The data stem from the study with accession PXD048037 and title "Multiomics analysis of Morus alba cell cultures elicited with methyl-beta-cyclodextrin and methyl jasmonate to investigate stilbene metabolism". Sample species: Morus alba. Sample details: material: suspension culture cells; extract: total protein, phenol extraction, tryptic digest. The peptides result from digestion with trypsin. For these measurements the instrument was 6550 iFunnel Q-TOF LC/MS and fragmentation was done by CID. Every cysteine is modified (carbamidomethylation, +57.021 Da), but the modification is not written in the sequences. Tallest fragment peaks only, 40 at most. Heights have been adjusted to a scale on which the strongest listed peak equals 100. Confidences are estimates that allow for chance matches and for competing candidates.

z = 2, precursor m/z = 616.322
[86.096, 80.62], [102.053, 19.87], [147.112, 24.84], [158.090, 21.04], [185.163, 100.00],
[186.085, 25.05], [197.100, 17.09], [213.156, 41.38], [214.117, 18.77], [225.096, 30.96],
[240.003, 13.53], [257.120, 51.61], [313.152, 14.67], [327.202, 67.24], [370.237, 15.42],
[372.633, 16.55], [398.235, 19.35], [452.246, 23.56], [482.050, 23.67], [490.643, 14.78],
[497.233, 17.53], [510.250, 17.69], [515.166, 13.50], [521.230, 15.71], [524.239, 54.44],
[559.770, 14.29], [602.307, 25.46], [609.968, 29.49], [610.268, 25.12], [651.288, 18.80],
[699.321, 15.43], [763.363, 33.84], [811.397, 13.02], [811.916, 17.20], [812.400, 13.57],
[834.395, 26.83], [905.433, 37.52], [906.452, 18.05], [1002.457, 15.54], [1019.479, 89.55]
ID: LVNAALENEMK
Probability correct: 99%
Mods: none | Formula: C52H90N14O18S | Explained intensity: 60% | Backbone bonds with an ion: 7 of 10 | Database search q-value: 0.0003 | Protein match: BolA-like protein 2 (L484_012189, W9RJ29) | Precursor neutral mass: 1230.629 Da
Fragment matches:
[86.096, 80.62] [imm(L/I)], [102.053, 19.87] [imm(E)], [147.112, 24.84] [y1], [158.090, 21.04] [int NA-CO], [185.163, 100.00] [a2],
[186.085, 25.05] [int NA], [197.100, 17.09] [unknown], [213.156, 41.38] [b2], [214.117, 18.77] [int VN], [225.096, 30.96] [unknown],
[240.003, 13.53] [unknown], [257.120, 51.61] [unknown], [313.152, 14.67] [unknown], [327.202, 67.24] [b3], [370.237, 15.42] [unknown],
[372.633, 16.55] [unknown], [398.235, 19.35] [b4], [452.246, 23.56] [b5-NH3], [482.050, 23.67] [unknown], [490.643, 14.78] [unknown],
[497.233, 17.53] [unknown], [510.250, 17.69] [y9(2+)], [515.166, 13.50] [unknown], [521.230, 15.71] [y4], [524.239, 54.44] [unknown],
[559.770, 14.29] [y10(2+)], [602.307, 25.46] [unknown], [609.968, 29.49] [unknown], [610.268, 25.12] [unknown], [651.288, 18.80] [unknown],
[699.321, 15.43] [unknown], [763.363, 33.84] [y6], [811.397, 13.02] [unknown], [811.916, 17.20] [unknown], [812.400, 13.57] [unknown],
[834.395, 26.83] [y7], [905.433, 37.52] [y8], [906.452, 18.05] [unknown], [1002.457, 15.54] [y9-NH3], [1019.479, 89.55] [y9]